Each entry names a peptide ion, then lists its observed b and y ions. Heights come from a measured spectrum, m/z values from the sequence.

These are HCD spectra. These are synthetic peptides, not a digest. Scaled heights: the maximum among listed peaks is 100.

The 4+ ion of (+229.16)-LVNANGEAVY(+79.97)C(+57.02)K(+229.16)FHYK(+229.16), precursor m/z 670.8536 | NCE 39
338.703,26 <y3^2>
343.254,72 <b1>
376.276,63 <y1>
394.246,2 <y5^3>
412.237,5 <y4^2>
442.323,71 <b2>
447.590,7 <y6^3>
528.600,14 <y7^3>
539.339,84 <y2>
556.366,100 <b3>
561.622,16 <y8^3>
585.302,25 <y9^3>
590.866,14 <y5^2>
627.403,53 <b4>
628.316,1 <y10^3>
647.323,6 <y11^3>
670.881,38 <y6^2>
676.398,25 <y3>
685.337,1 <y12^3>
741.446,19 <b5>
792.396,29 <y7^2>
798.467,22 <b6>
823.466,10 <y4>
841.930,15 <y8^2>
877.449,16 <y9^2>
927.510,17 <b7>
970.481,6 <y11^2>
998.547,10 <b8>
1027.502,1 <y12^2>
1097.615,1 <b9>

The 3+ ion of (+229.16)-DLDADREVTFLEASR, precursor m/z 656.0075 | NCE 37
175.119,54 <y1>
262.151,4 <y2>
333.188,32 <y3>
345.197,20 <b1>
462.231,11 <y4>
522.762,9 <b7^2>
526.275,2 <y9^2>
572.296,7 <b8^2>
573.308,78 <b3>
575.315,21 <y5>
604.325,60 <y10^2>
622.820,12 <b9^2>
644.345,17 <b4>
661.839,3 <y11^2>
696.354,32 <b10^2>
697.357,100 <y12^2>
722.383,21 <y6>
752.896,23 <b11^2>
754.871,5 <y13^2>
759.372,36 <b5>
811.413,31 <y14^2>
817.417,50 <b12^2>
823.431,37 <y7>
852.936,14 <b13^2>
896.452,15 <b14^2>
922.499,17 <y8>
1051.542,19 <y9>

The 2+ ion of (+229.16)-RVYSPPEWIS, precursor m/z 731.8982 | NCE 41
219.134,5 <y2>
386.271,13 <b1>
416.748,15 <b5^2>
465.274,21 <b6^2>
485.340,4 <b2>
529.795,65 <b7^2>
622.835,12 <b8^2>
648.403,7 <b3>
728.361,5 <y6>
735.435,17 <b4>
832.488,2 <b5>
929.541,4 <b6>
1058.583,100 <b7>
1244.662,7 <b8>

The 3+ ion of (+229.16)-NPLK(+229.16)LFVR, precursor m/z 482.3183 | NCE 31
175.119,77 <y1>
274.187,3 <y2>
344.213,41 <b1>
421.256,3 <y3>
441.266,2 <b2>
446.303,2 <y5^2>
456.308,54 <b4^2>
502.845,2 <y6^2>
512.850,66 <b5^2>
534.340,5 <y4>
551.371,70 <y7^2>
554.350,2 <b3>
586.384,100 <b6^2>
635.918,76 <b7^2>
891.598,2 <y5>
1101.735,3 <y7>

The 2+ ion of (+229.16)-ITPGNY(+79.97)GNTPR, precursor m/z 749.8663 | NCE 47
175.119,51 <y1>
272.172,81 <y2>
343.254,100 <b1>
373.219,13 <y3>
444.302,59 <b2>
487.262,4 <y4>
544.284,9 <y5>
598.376,11 <b4>
712.419,18 <b5>
901.356,2 <y7>
955.449,1 <b6>
958.378,10 <y8>
1055.431,10 <y9>
1126.513,1 <b8>

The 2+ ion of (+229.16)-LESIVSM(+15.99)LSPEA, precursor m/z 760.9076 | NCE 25
219.098,3 <y2>
316.150,100 <y3>
403.182,11 <y4>
672.413,8 <b4>
771.481,15 <b5>
858.513,4 <b6>
1005.549,10 <b7>
1118.633,20 <b8>
1205.665,90 <b9>

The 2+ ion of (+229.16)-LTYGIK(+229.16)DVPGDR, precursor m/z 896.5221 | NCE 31
175.119,44 <y1>
343.254,15 <b1>
444.220,23 <y4>
444.302,8 <b2>
543.289,100 <y5>
567.868,1 <b6^2>
593.343,2 <y9^2>
607.365,6 <b3>
625.381,8 <b7^2>
658.315,4 <y6>
664.387,3 <b4>
674.916,8 <b8^2>
725.399,5 <y11^2>
777.471,4 <b5>
809.466,22 <b11^2>
1015.573,3 <y7>
1134.729,3 <b6>
1185.679,5 <y9>
1249.756,44 <b7>
1348.824,9 <b8>
1617.925,7 <b11>

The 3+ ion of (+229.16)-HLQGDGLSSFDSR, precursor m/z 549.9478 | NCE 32
175.119,5 <y1>
240.660,2 <b2^2>
262.151,44 <y2>
304.690,25 <b3^2>
333.200,8 <b4^2>
349.659,2 <y6^2>
367.229,37 <b1>
377.178,7 <y3>
390.714,25 <b5^2>
419.224,49 <b6^2>
475.766,4 <b7^2>
480.313,34 <b2>
519.282,3 <b8^2>
524.246,16 <y4>
608.372,13 <b3>
611.278,37 <y5>
665.393,4 <b4>
698.310,100 <y6>
780.420,13 <b5>
811.394,8 <y7>
837.442,42 <b6>
868.416,26 <y8>
950.526,8 <b7>
983.443,9 <y9>
1040.464,26 <y10>
1168.523,3 <y11>

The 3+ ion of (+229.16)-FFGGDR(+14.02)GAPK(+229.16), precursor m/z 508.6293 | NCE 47
237.168,16 <y2^2>
376.276,41 <y1>
377.239,52 <b1>
386.256,28 <y5^2>
443.769,4 <y6^2>
462.250,4 <b6^2>
473.328,100 <y2>
524.307,20 <b2>
544.366,8 <y3>
581.328,17 <b3>
601.387,29 <y4>
638.350,15 <b4>
753.377,23 <b5>